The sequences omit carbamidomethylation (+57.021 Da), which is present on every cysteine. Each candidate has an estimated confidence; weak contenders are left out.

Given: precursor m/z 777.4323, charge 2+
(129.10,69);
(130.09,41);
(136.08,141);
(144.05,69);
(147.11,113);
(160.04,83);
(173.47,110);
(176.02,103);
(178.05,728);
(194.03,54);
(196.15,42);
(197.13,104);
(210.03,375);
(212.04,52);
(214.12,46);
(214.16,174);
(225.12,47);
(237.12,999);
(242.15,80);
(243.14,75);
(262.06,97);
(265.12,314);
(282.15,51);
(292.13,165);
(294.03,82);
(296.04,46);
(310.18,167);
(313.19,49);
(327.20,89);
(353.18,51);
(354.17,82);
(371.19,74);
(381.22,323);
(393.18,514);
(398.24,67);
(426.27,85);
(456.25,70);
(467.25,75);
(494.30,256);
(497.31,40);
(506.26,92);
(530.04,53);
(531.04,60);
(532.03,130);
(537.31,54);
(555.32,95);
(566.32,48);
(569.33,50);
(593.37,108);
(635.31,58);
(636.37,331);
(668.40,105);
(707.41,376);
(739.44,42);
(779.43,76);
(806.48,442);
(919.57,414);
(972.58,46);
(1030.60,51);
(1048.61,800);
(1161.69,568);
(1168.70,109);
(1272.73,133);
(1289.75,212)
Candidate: TYQIELVNVIAYK
Posterior probability: 0.99
Modifications: none
Molecular formula: C73H116N16O21
Precursor mass error: -0.0 ppm
Organism: Kuenenia stuttgartiensis
Order not fixed by the main ion series: T1-Y2
Peaks accounted for:
ion	m/z
y1	147.11
y2	310.18
y3	381.22
y4	494.30
y5	593.37
y6	707.41
y7	806.48
y8	919.57
y9	1048.61
y10	1161.69
y11	1289.75
b2	265.12
b3	393.18
b4	506.26
b5	635.31
y1-H2O	129.10
y1-NH3	130.09
y9-H2O	1030.60
y11-NH3	1272.73
y11-H2O^2	636.37
a2	237.12
int(VN)	214.12
int(QI-CO)	214.16
int(IE-H2O)	225.12
int(QI)	242.15
int(IE)	243.14
int(YQ)	292.13
int(VNV)	313.19
int(LVN)	327.20
int(QIE-H2O)	353.18
int(QIE)	371.19
int(NVIA)	398.24
int(LVNV)	426.27
int(ELVN)	456.25
immonium Y	136.08

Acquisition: The sample is from Candidatus Kuenenia stuttgartensis. Cell extract of the anammox bacterium Kuenenia stuttgartiensis strain CSTR1 was separated by size exclusion chromatography into 0.5 mL fractions. Each fraction and the crude extract were analysed by shotgun proteomics to map protein elution profiles. Sample conditions: run type: fraction series; strain: CSTR1; material: cell extract; extract: size exclusion fraction F18 (0.5 mL); fraction: F18. Peptides were produced with trypsin as the protease. Recorded with HCD fragmentation (instrument: Orbitrap Fusion).